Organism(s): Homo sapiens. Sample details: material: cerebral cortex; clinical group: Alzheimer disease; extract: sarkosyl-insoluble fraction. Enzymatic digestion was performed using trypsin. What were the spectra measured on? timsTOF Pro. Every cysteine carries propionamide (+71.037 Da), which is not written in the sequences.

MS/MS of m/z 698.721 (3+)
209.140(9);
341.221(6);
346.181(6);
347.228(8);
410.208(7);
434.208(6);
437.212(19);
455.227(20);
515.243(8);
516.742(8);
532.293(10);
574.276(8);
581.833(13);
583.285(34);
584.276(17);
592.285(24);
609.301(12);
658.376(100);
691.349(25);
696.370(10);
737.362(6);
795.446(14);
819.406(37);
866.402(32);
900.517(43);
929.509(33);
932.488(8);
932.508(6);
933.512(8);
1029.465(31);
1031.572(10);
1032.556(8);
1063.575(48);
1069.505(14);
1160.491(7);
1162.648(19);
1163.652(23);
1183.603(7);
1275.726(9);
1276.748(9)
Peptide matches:
1) HVPGGGSVQIVYK[+114.0429]PVDLSK | high
Theoretical neutral mass: 2093.1269 Da | Share of listed intensity explained: 67% | Backbone bonds with an ion: 10 of 18 | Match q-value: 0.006 | Order taken from the database: H1-V2, P3-G6, P14-D16, L17-K19
Marked peaks:
mz,ion
209.140,a2
341.221,internal VQI
346.181,b8 2+
347.228,y3
410.208,b9 2+
455.227,internal PGGGSV
532.293,y8 2+
574.276,b7-H2O
581.833,y9 2+
592.285,b7
658.376,y6
691.349,b8
795.446,y13 2+
819.406,b9
900.517,y7
929.509,y17 2+
932.488,b10
1031.572,b11
1063.575,y8
1162.648,y9
1163.652,y9 isotope
1275.726,y10